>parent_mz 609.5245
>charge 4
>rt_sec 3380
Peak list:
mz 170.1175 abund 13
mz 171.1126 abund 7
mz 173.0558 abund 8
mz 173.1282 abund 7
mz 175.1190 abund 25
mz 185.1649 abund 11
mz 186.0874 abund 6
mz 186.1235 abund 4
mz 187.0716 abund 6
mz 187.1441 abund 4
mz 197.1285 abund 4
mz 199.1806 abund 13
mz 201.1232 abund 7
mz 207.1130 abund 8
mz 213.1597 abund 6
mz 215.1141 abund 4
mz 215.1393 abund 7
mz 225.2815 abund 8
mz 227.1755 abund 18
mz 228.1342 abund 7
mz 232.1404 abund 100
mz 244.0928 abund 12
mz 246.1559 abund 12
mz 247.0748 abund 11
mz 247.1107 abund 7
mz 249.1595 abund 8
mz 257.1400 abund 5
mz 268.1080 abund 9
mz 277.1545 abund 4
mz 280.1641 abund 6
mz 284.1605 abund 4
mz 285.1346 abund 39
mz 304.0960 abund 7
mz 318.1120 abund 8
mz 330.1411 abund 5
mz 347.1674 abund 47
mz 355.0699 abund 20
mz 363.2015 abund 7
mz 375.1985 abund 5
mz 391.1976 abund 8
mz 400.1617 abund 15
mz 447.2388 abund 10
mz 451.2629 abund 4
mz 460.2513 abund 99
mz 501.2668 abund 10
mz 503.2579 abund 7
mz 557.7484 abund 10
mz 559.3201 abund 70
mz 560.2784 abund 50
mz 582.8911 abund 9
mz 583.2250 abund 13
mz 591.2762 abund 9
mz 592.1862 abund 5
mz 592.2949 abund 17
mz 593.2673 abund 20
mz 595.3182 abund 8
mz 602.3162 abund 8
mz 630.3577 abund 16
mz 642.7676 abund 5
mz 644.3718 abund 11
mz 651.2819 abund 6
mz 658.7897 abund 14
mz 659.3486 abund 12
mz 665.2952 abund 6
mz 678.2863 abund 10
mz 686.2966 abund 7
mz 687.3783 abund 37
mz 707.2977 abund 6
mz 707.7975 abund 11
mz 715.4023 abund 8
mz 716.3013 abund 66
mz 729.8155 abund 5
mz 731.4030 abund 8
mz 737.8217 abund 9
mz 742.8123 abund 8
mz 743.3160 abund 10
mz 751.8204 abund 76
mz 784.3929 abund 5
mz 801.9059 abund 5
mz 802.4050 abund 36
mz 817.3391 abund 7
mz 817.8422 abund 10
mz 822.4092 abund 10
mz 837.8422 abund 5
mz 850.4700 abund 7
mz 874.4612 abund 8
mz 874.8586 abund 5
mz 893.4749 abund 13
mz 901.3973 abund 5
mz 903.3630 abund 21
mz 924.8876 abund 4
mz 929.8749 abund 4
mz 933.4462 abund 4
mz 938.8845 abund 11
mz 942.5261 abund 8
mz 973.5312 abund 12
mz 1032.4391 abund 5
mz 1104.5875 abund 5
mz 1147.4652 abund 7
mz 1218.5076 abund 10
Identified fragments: 175.1190: y1; 232.1404: y2; 347.1674: y3; 460.2513: y4; 559.3201: y5; 280.1641: y5++; 630.3577: y6; 687.3783: y7; 802.4050: y8; 933.4462: y9; 285.1346: b2; 400.1617: b3; 557.7484: b9++; 593.2673: b10++; 658.7897: b11++; 716.3013: b12++; 751.8204: b13++; 817.3391: b14++; 874.8586: b15++; 903.3630: b16++; 938.8845: b17++; 215.1141: y2-NH3; 330.1411: y3-NH3; 784.3929: y8-H2O; 707.2977: b12-H2O++; 742.8123: b13-H2O++; 929.8749: b17-H2O++; 257.1400: a2; 171.1126: AV internal; 173.0558: DG internal; 185.1649: VL-CO internal; 187.0716: DA internal; 213.1597: VL internal; 228.1342: GAV internal; 244.0928: DGA internal; 247.0748: MD internal; 304.0960: MDG internal; 318.1120: DAM internal; 743.3160: b13-H2O++ isotope; 817.8422: b14++ isotope
Call: FHDKRDAEDAMDAMDGAVLDGR 99%
Mods: none; Elemental formula: C99H155N31O37S2; Calculated monoisotopic mass: 2434.0642 Da; Matched intensity: 62%; Backbone bonds with an ion: 15 of 21; Protein's organism: Homo sapiens

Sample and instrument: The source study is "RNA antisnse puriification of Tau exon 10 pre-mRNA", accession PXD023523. Taxon: Homo sapiens. Conditions of this sample: strain: SH-SY5Y; material: cells; genotype: stably expressing Tau minigene; treatment: GAPDH mRNA probe pull-down (control); extract: RNA antisense purification after UV crosslinking. Proteins were cut into peptides with trypsin. Fragmentation by HCD; spectra measured on Q Exactive HF.